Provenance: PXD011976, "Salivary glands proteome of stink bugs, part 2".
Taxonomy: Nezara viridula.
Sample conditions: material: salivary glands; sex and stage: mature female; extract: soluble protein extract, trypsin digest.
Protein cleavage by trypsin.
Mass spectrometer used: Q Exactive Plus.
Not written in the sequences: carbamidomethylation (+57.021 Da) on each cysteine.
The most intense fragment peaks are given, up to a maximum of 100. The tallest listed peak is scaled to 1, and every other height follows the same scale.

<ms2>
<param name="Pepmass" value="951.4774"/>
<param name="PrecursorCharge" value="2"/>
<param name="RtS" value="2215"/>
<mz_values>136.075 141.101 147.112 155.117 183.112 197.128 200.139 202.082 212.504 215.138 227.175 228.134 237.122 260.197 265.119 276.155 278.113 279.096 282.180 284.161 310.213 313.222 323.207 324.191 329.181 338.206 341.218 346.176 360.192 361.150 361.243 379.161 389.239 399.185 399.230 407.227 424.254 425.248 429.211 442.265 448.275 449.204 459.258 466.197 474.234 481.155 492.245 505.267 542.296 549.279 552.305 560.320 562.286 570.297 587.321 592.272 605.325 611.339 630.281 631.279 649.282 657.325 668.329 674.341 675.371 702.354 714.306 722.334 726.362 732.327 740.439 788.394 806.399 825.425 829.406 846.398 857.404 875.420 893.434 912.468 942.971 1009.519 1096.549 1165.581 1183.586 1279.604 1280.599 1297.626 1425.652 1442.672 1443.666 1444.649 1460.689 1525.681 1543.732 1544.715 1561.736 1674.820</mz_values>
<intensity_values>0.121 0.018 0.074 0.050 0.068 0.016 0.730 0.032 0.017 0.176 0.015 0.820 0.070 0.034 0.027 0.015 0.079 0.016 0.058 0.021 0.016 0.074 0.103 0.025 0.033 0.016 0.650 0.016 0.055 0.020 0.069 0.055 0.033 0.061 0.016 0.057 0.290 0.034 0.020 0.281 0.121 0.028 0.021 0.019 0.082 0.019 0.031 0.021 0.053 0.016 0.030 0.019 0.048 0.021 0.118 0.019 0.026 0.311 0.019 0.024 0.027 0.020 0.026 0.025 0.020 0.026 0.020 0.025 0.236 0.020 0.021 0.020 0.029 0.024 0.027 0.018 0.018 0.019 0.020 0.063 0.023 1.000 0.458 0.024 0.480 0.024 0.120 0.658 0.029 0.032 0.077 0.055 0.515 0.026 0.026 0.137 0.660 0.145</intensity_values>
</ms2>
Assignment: NLLTYNSSPSVDYSTLK
Reliability: 0.99
Modifications: none; Theoretical neutral mass: 1900.9418 Da; Intensity explained: 88%; Cleavages seen: 14 of 16; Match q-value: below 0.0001; Protein: Exuperantia RNAse H-like domain-containing protein (NEZAVI_LOCUS4535, A0A9P0EBZ6); Location: 253-269; Precursor neutral mass: 1900.940 Da
Assigned peaks:
136.075  imm Y
147.112  y(1)+
197.128  LT-H2O internal
200.139  a(2)+
202.082  NS internal
215.138  LT internal
227.175  LL internal
228.134  b(2)+
237.122  TY-CO internal
260.197  y(2)+
265.119  TY internal
278.113  YN internal
279.096  DY internal
284.161  PSV internal
313.222  a(3)+
323.207  b(3)-H2O+
324.191  b(3)-NH3+
341.218  b(3)+
361.150  TYN-H2O internal
361.243  y(3)+
379.161  TYN internal
399.185  PSVD internal
424.254  b(4)-H2O+
442.265  b(4)+
448.275  y(4)+
492.245  LTYN internal
505.267  y(9)++
587.321  b(5)-H2O+
605.325  b(5)+
611.339  y(5)+
649.282  PSVDYS internal
722.334  y(13)-NH3++
726.362  y(6)+
788.394  b(7)-H2O+
806.399  b(7)+
829.406  y(15)-NH3++
875.420  b(8)-H2O+
893.434  b(8)+
912.468  y(8)+
942.971  p-NH3++
1009.519  y(9)+
1096.549  y(10)+
1165.581  y(11)-H2O+
1183.586  y(11)+
1279.604  y(12)-H2O+
1280.599  y(12)-NH3+
1297.626  y(12)+
1442.672  y(13)-H2O+
1443.666  y(13)-NH3+
1460.689  y(13)+
1543.732  y(14)-H2O+
1544.715  y(14)-NH3+
1561.736  y(14)+
1674.820  y(15)+